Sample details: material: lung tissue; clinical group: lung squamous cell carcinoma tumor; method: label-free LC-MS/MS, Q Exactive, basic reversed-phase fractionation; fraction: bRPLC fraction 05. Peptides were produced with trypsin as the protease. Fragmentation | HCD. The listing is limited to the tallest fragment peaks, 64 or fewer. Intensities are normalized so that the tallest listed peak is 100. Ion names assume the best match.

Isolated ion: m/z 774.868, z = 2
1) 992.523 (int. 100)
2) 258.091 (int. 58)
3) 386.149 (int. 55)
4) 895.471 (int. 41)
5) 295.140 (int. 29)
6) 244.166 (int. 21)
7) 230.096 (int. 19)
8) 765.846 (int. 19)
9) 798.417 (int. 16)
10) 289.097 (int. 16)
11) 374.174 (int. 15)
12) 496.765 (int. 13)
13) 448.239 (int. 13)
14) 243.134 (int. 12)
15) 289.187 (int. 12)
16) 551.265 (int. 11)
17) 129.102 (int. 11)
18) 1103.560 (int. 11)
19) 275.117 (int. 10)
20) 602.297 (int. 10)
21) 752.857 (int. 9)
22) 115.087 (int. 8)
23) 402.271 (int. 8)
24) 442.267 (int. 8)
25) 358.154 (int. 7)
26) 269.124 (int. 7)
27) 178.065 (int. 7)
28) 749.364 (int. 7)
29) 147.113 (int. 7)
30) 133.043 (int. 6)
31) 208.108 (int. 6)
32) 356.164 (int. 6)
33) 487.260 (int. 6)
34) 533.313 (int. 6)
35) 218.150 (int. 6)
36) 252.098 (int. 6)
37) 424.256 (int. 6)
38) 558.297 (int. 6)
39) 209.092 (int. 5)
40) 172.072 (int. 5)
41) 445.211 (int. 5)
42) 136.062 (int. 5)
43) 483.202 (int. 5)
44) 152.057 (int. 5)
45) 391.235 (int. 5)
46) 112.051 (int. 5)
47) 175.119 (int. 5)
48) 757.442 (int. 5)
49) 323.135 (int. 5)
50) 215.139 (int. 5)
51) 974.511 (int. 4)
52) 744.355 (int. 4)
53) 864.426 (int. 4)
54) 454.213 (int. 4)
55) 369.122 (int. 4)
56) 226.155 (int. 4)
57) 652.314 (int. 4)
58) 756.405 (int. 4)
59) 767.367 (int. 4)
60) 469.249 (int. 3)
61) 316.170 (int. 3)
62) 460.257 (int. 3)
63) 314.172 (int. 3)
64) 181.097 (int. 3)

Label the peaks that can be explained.
129.102 y1-H2O, 133.043 imm(C(cam)), 147.113 y1, 172.072 b1, 226.155 y2-H2O, 244.166 y2, 252.098 b2-NH3, 269.124 b2, 386.149 int. PC(+57.02)Q, 391.235 int. PPPV, 424.256 y4-H2O, 442.267 y4, 448.239 y8++, 454.213 int. PPVC(+57.02), 483.202 int. PC(+57.02)QP, 496.765 y9++, 551.265 int. PPPVC(+57.02), 602.297 y5, 652.314 int. PPVC(+57.02)PT, 798.417 y7, 895.471 y8, 974.511 y9-H2O, 992.523 y9, 1103.560 y10-NH3

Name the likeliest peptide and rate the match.
#1 (+43.01)-QPC(+57.02)QPPPVC(+57.02)PTPK (confidence 99%)